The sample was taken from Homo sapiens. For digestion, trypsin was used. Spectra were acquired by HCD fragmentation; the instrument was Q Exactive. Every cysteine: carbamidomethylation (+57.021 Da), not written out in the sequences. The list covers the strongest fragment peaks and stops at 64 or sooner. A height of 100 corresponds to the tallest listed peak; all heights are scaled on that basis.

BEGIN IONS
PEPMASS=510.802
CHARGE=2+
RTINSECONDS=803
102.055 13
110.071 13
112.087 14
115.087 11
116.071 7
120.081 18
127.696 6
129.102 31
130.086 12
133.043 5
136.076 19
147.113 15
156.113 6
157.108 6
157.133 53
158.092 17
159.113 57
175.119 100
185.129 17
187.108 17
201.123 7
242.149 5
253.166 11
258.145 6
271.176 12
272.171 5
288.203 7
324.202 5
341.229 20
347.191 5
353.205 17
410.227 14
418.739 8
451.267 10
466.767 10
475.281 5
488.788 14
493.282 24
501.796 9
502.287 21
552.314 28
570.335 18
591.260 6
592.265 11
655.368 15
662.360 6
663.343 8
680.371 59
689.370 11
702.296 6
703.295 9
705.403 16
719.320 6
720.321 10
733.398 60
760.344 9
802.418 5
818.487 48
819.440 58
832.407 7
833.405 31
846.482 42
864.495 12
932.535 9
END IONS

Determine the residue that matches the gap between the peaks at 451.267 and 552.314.
A residue mass of 101.048, that of threonine (T), matches the observed gap of 101.047.

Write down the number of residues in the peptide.
8 residues long.

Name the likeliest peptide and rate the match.
- ALRQTYIR (99%)

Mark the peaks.
112.087 -> immonium R-NH3 | 136.076 -> immonium Y | 157.108 -> y1-H2O | 157.133 -> a2 | 158.092 -> y1-NH3 | 175.119 -> y1 | 185.129 -> b2 | 271.176 -> y2-NH3 | 288.203 -> y2 | 324.202 -> b3-NH3 | 341.229 -> b3 | 410.227 -> y6-NH3^2 | 418.739 -> y6^2 | 451.267 -> y3 | 466.767 -> y7-NH3^2 | 475.281 -> y7^2 | 501.796 -> prec-H2O^2 | 502.287 -> prec-NH3^2 | 552.314 -> y4 | 570.335 -> b5 | 662.360 -> y5-H2O | 663.343 -> y5-NH3 | 680.371 -> y5 | 705.403 -> a6 | 733.398 -> b6 | 818.487 -> a7 | 819.440 -> y6-NH3 | 846.482 -> b7 | 932.535 -> y7-NH3
Probable second peptide in the scan: SVLQEDAEK (2+, m/z 509.76): 147.113 -> y1 | 187.108 -> b2 | 347.191 -> y3 | 591.260 -> y5 | 719.320 -> y6 | 832.407 -> y7